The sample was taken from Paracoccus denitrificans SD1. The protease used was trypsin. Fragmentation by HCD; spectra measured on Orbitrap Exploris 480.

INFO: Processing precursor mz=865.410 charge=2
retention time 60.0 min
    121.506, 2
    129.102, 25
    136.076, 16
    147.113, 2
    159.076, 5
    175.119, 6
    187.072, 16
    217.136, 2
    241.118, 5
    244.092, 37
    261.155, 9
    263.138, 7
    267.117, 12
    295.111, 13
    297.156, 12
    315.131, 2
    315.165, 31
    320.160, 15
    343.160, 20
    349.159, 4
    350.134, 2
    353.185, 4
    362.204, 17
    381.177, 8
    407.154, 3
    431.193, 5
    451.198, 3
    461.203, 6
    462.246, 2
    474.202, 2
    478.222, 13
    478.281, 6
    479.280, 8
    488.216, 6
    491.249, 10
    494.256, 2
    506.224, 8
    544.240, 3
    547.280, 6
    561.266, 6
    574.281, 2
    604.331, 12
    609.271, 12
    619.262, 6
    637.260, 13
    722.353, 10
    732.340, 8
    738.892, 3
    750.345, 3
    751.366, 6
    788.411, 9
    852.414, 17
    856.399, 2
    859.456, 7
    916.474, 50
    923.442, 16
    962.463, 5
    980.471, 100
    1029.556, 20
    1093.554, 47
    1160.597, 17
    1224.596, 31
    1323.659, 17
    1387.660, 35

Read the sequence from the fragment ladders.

Neutral precursor mass: 1728.805 Da, from m/z 865.410 at charge 2+.

The y ladder begins at 19.018 (water plus a proton) and is read from the C-terminus:
y1 147.113: +128.095 = K
y? 261.155: +114.042 = a mass that would fit N, or G + G
y? 362.204: +101.049 = T
y? 491.249: +129.045 = E
y? 604.331: +113.082 = L/I
y? 751.366: +147.035 = M(+15.99)
y? 852.414: +101.048 = T
y? 923.442: +71.028 = A
y? 980.471: +57.029 = G
y? 1093.554: +113.083 = L/I
y? 1224.596: +131.042 = M
y? 1387.660: +163.064 = Y
Gap from the last y ion to MH+: 342.15 = residues left unassigned

b series, read from the N-terminus, beginning at a proton (1.007):
b? 187.072: +186.065 = possibly W, or A + D, or E + G
b? 244.092: +57.020 = G
b? 343.160: +99.068 = V
b? 506.224: +163.064 = Y
b? 637.260: +131.036 = M
b? 750.345: +113.085 = L/I

These singly charged ions give only part of the sequence: (186.065 Da)GVYMLGATM[+15.9949]LET(114.042 Da)K. Mass does not tell L from I, so L stands for either.

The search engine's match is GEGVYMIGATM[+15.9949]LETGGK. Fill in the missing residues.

The gap of 186.065 is GE, calculated 186.064.
The gap of 114.042 is GG, calculated 114.043.
Calculated mass 1728.806 Da; observed 1728.805 Da.

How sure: very strong
Fragment matches:
  129.102 y1-H2O
  136.076 Imm-Y
  147.113 y1
  159.076 a2
  187.072 b2
  244.092 b3
  261.155 y3
  263.138 VY internal
  267.117 YM-CO internal
  295.111 YM internal
  315.165 a4
  320.160 GVY internal
  343.160 b4
  362.204 y4
  451.198 GVYM internal
  488.216 b5-H2O
  491.249 y5
  506.224 b5
  547.280 y11^2
  604.331 y6
  609.271 a6
  637.260 b6
  722.353 a7
  732.340 b7-H2O
  750.345 b7
  751.366 y7
  788.411 y8-CH4SO
  852.414 y8
  856.399 parent-H2O^2
  859.456 y9-CH4SO
  916.474 y10-CH4SO
  923.442 y9
  962.463 y10-H2O
  980.471 y10
  1029.556 y11-CH4SO
  1093.554 y11
  1160.597 y12-CH4SO
  1224.596 y12
  1323.659 y13-CH4SO
  1387.660 y13